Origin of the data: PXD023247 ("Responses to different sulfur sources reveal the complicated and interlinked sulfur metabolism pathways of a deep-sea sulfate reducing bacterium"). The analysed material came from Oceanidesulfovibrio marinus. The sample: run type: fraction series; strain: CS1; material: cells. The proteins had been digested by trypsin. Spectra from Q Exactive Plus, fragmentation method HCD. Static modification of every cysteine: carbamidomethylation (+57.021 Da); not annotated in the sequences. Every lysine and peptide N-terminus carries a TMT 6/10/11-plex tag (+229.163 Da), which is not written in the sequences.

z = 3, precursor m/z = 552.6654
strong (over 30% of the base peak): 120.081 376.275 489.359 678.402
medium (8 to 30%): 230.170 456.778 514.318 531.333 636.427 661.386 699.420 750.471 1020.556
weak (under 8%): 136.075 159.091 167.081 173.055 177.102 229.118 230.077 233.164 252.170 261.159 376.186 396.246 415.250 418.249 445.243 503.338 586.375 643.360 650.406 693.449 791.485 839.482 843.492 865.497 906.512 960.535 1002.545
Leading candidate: TSIFIDGGFLK
Posterior probability: 99%
Could also be: -
Modified residues: only the fixed ones; Chemical formula: C73[13C]8H128N14[15N]2O20; Theoretical neutral mass: 1654.9700 Da; Precursor mass error: +2.6 ppm; Intensity explained: 82%; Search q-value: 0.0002; From protein: NYN domain-containing protein (DQK91_09150, A0A6P1ZKG8); Protein's organism: Oceanidesulfovibrio marinus; Observed mass: 1654.974 Da
Peak annotations: 120.081 (F immonium), 376.275 (y(1)), 489.359 (y(2)), 678.402 (b(4)), 531.333 (b(3)), 1020.556 (b(8)), 230.170 (cleaved tag), 636.427 (y(3)), 750.471 (y(5)), 865.497 (y(6)), 233.164 (int IF-CO), 229.118 (int ID), 791.485 (b(5)), 906.512 (b(6)), 693.449 (y(4)), 418.249 (b(2)), 230.077 (int DGG), 503.338 (a(3)), 173.055 (int DG), 650.406 (a(4)), 1002.545 (b(8)-H2O), 261.159 (int IF), 376.186 (int FID)